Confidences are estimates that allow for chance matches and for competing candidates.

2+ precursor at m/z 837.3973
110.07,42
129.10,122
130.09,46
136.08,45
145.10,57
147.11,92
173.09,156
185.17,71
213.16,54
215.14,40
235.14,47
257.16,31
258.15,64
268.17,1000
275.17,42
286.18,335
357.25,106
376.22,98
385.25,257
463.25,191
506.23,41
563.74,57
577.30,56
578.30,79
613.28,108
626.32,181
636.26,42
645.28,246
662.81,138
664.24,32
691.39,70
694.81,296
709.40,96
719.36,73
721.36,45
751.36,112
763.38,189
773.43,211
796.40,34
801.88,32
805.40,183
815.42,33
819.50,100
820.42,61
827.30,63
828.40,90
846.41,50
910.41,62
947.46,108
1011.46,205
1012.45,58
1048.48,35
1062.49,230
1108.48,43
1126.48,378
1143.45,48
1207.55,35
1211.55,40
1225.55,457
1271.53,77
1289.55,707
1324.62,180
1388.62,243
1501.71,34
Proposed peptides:
#1 ATIVYDTM[+15.9949]HYSTQK: near certain
Calculated mass: 1672.7767 Da | Mass error: +2.0 ppm | Matched intensity: 87% | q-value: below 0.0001 | Residues whose order the peaks leave open: none
Assignments:
110.07,42 [immonium H]
129.10,122 [y1-18]
130.09,46 [y1-17]
136.08,45 [immonium Y]
145.10,57 [a2]
147.11,92 [y1]
173.09,156 [b2]
185.17,71 [int. IV-28]
213.16,54 [int. IV]
215.14,40 [int. TI]
235.14,47 [?]
257.16,31 [y2-18]
258.15,64 [y2-17]
268.17,1000 [b3-18]
275.17,42 [y2]
286.18,335 [b3]
357.25,106 [a4]
376.22,98 [y3]
385.25,257 [b4]
463.25,191 [y4]
506.23,41 [y8^2]
563.74,57 [y9^2]
577.30,56 [?]
578.30,79 [?]
613.28,108 [y10-64^2]
626.32,181 [y5]
636.26,42 [?]
645.28,246 [y10^2]
662.81,138 [y11-64^2]
664.24,32 [?]
691.39,70 [?]
694.81,296 [y11^2]
709.40,96 [?]
719.36,73 [y12-64^2]
721.36,45 [?]
751.36,112 [y12^2]
763.38,189 [y6]
773.43,211 [?]
796.40,34 [?]
801.88,32 [y13^2]
805.40,183 [parent-64^2]
815.42,33 [?]
819.50,100 [?]
820.42,61 [?]
827.30,63 [?]
828.40,90 [parent-18^2]
846.41,50 [y7-64]
910.41,62 [y7]
947.46,108 [y8-64]
1011.46,205 [y8]
1012.45,58 [?]
1048.48,35 [b9]
1062.49,230 [y9-64]
1108.48,43 [y9-18]
1126.48,378 [y9]
1143.45,48 [?]
1207.55,35 [?]
1211.55,40 [b10]
1225.55,457 [y10-64]
1271.53,77 [y10-18]
1289.55,707 [y10]
1324.62,180 [y11-64]
1388.62,243 [y11]
1501.71,34 [?]

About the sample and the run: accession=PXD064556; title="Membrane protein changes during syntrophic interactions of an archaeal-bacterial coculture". Species in the dataset: Nitratidesulfovibrio vulgaris str. Hildenborough and Methanococcus maripaludis S2. Conditions of this sample: treatment: monoculture; material: whole cells; medium: CCMA medium, anaerobic, 37 °C; time: stationary phase. Proteolysis: trypsin. The instrument in this experiment was Orbitrap Exploris 480; ions were fragmented by HCD.